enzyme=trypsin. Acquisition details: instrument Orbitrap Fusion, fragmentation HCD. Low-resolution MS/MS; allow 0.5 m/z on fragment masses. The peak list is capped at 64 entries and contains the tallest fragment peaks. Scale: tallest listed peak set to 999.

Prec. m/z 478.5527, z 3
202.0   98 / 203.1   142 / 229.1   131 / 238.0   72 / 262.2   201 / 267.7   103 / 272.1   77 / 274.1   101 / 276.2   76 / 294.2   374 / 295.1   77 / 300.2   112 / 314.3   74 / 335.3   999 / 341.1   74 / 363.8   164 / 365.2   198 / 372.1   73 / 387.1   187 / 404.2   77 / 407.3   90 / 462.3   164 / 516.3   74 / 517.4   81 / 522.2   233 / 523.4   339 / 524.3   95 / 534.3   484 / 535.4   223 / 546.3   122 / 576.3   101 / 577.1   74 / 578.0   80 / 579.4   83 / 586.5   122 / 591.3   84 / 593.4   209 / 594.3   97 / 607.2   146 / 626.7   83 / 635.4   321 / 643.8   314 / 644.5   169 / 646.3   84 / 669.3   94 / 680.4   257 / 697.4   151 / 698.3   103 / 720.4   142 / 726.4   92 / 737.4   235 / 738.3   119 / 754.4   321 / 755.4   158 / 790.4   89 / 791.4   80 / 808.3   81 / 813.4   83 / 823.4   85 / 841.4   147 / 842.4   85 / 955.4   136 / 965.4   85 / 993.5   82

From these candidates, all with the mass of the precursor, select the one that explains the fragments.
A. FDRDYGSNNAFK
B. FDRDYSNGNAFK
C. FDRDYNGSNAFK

A
The b and y ion matches total 16 for A, 11 for B and 11 for C.

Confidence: 99%
Interpreted peaks: 294.2 y2 | 365.2 y3 | 593.4 y5 | 680.4 y6 | 737.4 y7 | 586.5 y10++ | 643.8 y11++ | 534.3 b4 | 267.7 b4++ | 697.4 b5 | 754.4 b6 | 841.4 b7 | 955.4 b8 | 644.5 b11++ | 276.2 y2-H2O | 462.3 y4-NH3 | 720.4 y7-NH3 | 516.3 b4-H2O | 823.4 b7-H2O | 594.3 y5 iso1 | 738.3 y7 iso1 | 755.4 b6 iso1 | 842.4 b7 iso1